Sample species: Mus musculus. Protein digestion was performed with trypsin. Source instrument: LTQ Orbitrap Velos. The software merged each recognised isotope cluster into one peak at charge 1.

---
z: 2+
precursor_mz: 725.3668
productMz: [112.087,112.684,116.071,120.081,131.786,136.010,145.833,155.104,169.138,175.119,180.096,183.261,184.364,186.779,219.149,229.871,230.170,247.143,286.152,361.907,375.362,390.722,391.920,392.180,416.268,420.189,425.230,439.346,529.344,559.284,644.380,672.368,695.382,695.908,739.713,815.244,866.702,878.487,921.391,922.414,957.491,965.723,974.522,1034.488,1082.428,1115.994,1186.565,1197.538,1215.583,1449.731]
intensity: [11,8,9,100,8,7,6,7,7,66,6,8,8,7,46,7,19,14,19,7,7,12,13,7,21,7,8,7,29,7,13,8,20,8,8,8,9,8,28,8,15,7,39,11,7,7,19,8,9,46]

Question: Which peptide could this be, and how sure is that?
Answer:
* VFNDC(+71.04)RDIIQR - 0.99

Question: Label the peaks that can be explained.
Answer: 175.119: y1; 416.268: y3; 529.344: y4; 644.380: y5; 974.522: y7; 247.143: b2; 921.391: b7; 1034.488: b8; 286.152: y2-NH3; 957.491: y7-NH3; 1186.565: y9-NH3; 219.149: a2; 1449.731: parent; 112.087: immonium R-NH3; 120.081: immonium F

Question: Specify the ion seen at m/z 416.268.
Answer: The m/z 416.268 peak is y3, meaning the last 3 residues (IQR), charge 1+.

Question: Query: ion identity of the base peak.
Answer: The ion immonium F accounts for m/z 120.081: the immonium ion of phenylalanine.